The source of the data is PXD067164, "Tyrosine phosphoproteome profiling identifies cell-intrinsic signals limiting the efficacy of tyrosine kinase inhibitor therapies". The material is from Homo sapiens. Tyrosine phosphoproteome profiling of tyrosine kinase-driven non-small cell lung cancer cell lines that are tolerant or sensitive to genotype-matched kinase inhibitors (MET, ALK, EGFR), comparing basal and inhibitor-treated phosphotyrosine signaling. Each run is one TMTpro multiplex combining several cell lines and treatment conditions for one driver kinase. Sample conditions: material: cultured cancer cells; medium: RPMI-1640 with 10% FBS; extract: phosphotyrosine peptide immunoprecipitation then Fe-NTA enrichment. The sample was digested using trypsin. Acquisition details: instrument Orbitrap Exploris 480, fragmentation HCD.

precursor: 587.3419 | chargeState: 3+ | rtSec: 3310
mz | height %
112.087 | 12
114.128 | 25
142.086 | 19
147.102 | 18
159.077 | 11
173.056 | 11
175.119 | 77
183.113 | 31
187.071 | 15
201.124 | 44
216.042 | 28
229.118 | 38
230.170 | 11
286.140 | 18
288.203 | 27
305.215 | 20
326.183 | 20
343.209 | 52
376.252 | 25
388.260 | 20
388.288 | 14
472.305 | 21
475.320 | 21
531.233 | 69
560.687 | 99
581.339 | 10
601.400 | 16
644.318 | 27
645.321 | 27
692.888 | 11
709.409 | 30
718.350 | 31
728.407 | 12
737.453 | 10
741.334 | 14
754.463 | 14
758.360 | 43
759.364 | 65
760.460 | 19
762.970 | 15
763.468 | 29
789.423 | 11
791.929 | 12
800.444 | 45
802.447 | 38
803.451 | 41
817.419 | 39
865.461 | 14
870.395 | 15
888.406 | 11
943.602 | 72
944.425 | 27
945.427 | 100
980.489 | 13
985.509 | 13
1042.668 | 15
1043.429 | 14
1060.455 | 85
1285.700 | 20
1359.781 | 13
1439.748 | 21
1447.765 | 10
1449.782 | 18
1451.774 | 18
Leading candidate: (tmtpro)-AVY(ph)VPAK(tmtpro)PAR
Probability: 99%
Chemical formula: C66[13C]14H133N16[15N]4O21P
Monoisotopic mass: 1759.0043 Da
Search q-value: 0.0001
Source protein: SH3 and multiple ankyrin repeat domains protein 2 (SHANK2, Q9UPX8)
Species: Homo sapiens
Order taken from the database: P5-A6, P8-A9
Fragment annotation: 175.119: y1, 943.602: y6, 343.209: y3, 817.419: b4, 718.350: b3, 709.409: b7++, 216.042: imm Y(ph), 376.252: b1, 475.320: b2, 472.305: y6++, 326.183: y3-NH3, 388.260: y4++, 1285.700: y8, 305.215: cleaved tag, 601.400: internal-PAK(tmtpro), 1042.668: y7, 985.509: b6, 112.087: imm R-NH3, 692.888: y9++, 789.423: a4, 581.339: prec-H2O+++